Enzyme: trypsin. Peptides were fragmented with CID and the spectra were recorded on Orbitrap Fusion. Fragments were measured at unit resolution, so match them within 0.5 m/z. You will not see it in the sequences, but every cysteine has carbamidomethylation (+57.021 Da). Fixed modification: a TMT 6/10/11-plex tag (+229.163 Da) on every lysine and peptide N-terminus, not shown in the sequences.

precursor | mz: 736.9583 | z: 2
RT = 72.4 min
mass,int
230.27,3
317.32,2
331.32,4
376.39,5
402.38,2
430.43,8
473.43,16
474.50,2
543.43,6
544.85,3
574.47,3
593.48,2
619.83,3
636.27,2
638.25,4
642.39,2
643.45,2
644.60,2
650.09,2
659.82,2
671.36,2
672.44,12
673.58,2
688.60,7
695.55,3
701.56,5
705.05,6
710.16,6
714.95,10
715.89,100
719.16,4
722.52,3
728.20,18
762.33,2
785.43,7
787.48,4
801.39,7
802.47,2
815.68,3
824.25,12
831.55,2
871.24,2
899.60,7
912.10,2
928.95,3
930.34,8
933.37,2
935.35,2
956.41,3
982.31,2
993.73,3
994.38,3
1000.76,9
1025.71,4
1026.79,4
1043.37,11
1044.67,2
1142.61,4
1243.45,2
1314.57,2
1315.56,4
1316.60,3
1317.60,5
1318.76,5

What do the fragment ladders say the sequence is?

Given a precursor m/z of 736.9583 and a charge of 2+, the neutral mass equals 1471.902 Da.

y series (read from the C-terminus; start 19.018, water plus a proton):
y1 376.39: +357.37 = K(+229.16)
y2 473.43: +97.04 = P
y3 574.47: +101.04 = T
y4 688.60: +114.13 = N
y6 930.34: +241.74 = a mass that would fit E + L/I, or N + Q
y7 1043.37: +113.03 = L/I
y8 1142.61: +99.24 = V
The gap from the last y ion to the whole peptide (MH+) is 330.30, which corresponds to T with the terminal +229.16

b series (read from the N-terminus; start 1.007, a proton):
b1 331.32: +330.31 = T with the terminal +229.16
b2 430.43: +99.11 = V
b3 543.43: +113.00 = L/I
b4 672.44: +129.01 = E
b5 785.43: +112.99 = L/I
b6 899.60: +114.17 = N
b7 1000.76: +101.16 = T
Between the last b ion and the whole peptide (MH+ - H2O): 454.14 = a mass that would fit K(+229.16) + P

Matched to TVIEINTPK, 1471.902 Da calc. Telling L from I takes more than these masses.

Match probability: 0.99
Ion assignments: 331.32: b1, 376.39: y1, 402.38: a2, 430.43: b2, 473.43: y2, 474.50: y2+i, 543.43: b3, 574.47: y3, 672.44: b4, 673.58: b4+i, 688.60: y4, 728.20: p-H2O^2, 785.43: b5, 899.60: b6, 930.34: y6, 1000.76: b7, 1025.71: y7-H2O, 1026.79: y7-NH3, 1043.37: y7, 1142.61: y8